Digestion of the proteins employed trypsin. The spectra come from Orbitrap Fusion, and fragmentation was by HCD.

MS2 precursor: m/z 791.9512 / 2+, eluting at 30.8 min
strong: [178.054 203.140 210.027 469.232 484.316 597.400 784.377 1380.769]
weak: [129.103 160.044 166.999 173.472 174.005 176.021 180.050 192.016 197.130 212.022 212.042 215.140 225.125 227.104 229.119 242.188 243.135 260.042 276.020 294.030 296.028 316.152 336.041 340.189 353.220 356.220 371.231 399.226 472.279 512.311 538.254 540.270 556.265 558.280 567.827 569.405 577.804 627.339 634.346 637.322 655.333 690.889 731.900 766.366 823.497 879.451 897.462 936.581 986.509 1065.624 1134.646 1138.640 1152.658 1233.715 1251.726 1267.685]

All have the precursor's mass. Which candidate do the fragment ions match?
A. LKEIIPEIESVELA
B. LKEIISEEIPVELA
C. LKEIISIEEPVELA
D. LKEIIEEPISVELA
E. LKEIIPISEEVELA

Chosen: A (LKEIIPEIESVELA).

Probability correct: 99%
Explained peaks: 203.140 = y2; 986.509 = y9; 242.188 = b2; 371.231 = b3; 484.316 = b4; 597.400 = b5; 823.497 = b7; 936.581 = b8; 1065.624 = b9; 1152.658 = b10; 1251.726 = b11; 1380.769 = b12; 690.889 = b12(2+); 353.220 = b3-18; 1134.646 = b10-18; 567.827 = b10-18(2+); 1233.715 = b11-18; 569.405 = a5; 316.152 = internal-ESV; 340.189 = internal-IPE; 356.220 = internal-EII; 469.232 = internal-PEIE; 556.265 = internal-PEIES; 655.333 = internal-PEIESV